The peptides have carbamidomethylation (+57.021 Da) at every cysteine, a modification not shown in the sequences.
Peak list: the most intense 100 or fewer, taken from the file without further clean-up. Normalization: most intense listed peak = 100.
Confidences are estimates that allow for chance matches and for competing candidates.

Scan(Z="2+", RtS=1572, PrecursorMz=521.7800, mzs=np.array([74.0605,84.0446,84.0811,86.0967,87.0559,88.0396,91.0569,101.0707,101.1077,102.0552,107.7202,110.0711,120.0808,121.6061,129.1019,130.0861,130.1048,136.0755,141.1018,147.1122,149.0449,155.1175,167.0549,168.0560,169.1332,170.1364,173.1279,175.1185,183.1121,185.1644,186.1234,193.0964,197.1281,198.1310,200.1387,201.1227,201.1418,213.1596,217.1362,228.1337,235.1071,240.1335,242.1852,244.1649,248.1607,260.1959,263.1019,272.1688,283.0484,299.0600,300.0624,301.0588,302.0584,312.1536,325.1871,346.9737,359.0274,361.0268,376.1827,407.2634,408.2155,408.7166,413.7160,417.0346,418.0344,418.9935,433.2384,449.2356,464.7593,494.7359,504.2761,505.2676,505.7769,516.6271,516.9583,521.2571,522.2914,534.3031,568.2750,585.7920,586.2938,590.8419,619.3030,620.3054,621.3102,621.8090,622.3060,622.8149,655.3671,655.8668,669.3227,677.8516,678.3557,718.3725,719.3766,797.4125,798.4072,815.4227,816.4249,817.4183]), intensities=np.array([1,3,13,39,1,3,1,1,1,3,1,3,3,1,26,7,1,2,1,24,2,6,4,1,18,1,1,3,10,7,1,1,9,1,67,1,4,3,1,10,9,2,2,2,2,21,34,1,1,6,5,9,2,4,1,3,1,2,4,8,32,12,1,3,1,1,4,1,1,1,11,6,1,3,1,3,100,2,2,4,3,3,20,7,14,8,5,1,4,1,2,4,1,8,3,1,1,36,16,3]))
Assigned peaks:
147.1122  y1
248.1607  y2
433.2384  y4
504.2761  y5
619.3030  y6
718.3725  y7
815.4227  y8
408.2155  y8++
464.7593  y9++
228.1337  b2
325.1871  b3
129.1019  y1-H2O
130.0861  y1-NH3
797.4125  y8-H2O
87.0559  a1
200.1387  a2
169.1332  int PV-CO
197.1281  int PV
312.1536  int PVD
568.2750  int PVDAGQ
74.0605  imm T
84.0446  imm Q-NH3
84.0811  imm K-NH3
86.0967  imm L/I
88.0396  imm D
101.0707  imm Q
101.1077  imm K
130.1048  y1-H2O M+1
170.1364  int PV-CO M+1
198.1310  int PV M+1
201.1418  a2 M+1
408.7166  y8++ M+1
620.3054  y6 M+1
719.3766  y7 M+1
816.4249  y8 M+1
Rank 1: NLPVDAGQTK
Confidence: confident, 99%
PTMs: none
Molecular formula: C44H75N13O16
Calculated mass: 1041.5455 Da
Mass error: -0.0 ppm
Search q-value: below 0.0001
Protein's organism: Nasonia vitripennis
Order not shown by the fragments: G7-Q8

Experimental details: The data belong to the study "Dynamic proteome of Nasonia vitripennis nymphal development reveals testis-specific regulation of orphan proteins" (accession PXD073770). The sample was prepared from Nasonia vitripennis. Digested with trypsin. Recorded on Q Exactive HF.